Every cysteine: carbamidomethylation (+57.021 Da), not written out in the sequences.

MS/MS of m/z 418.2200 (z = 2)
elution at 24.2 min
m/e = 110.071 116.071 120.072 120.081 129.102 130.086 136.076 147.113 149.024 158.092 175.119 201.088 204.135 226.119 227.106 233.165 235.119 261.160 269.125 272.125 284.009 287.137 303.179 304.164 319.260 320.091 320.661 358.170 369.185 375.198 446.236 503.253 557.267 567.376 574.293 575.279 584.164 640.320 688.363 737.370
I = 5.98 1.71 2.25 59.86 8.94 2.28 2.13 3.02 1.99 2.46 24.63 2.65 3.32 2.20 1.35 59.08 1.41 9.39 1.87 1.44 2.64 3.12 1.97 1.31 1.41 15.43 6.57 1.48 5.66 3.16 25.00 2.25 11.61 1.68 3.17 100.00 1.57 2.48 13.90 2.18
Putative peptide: FIEAAQ(deam)R
Posterior probability: 0.99
Formula: C37H58N10O12
Share of listed intensity explained: 79%
Cleavages seen: 6 of 6
Species: Homo sapiens
Neutral mass: 834.425 Da
Ions assigned: 175.12 y1 +R | 304.16 y2 +Q(deam) | 375.20 y3 +A | 446.24 y4 +A | 575.28 y5 +E | 688.36 y6 +I | 261.16 b2 +FI | 158.09 y1-NH3 | 287.14 y2-NH3 | 358.17 y3-NH3 | 557.27 y5-H2O | 233.17 a2 | 201.09 EA internal | 272.13 EAA internal | 120.08 imm F

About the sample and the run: organism=Homo sapiens. The enzyme used for digestion was trypsin. Fragmented by HCD.